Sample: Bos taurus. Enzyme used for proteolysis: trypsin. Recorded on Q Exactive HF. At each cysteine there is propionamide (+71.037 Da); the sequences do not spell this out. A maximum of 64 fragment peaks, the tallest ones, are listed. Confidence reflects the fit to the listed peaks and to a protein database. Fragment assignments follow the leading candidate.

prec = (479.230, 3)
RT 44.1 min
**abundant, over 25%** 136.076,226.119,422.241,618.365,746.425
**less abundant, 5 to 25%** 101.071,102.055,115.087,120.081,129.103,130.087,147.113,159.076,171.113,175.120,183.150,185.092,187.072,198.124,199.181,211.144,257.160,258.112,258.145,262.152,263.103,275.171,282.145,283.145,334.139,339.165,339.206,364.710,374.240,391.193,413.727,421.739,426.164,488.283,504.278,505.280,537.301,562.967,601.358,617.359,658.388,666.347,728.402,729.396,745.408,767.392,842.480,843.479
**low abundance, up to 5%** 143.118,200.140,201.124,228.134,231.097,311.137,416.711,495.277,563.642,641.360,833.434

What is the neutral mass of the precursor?
1434.668 Da, which is the difference m/z − 1.00728 multiplied by 3.

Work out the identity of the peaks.
101.07 is imm. Q | 102.06 is imm. E | 120.08 is imm. F | 129.10 is y1-18 | 130.09 is y1-17 | 136.08 is imm. Y | 147.11 is y1 | 257.16 is y2-18 | 258.15 is y2-17 | 275.17 is y2 | 283.15 is a2 | 311.14 is b2 | 334.14 is int. FDA | 374.24 is y3 | 426.16 is b3 | 537.30 is y4 | 666.35 is y5 | 767.39 is y6

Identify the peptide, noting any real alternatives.
YFDAATTEYVQK - 0.99

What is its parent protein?
Fructose-1,6-bisphosphatase isozyme 2 (FBP2, Q2KJJ9), residues 219 to 230.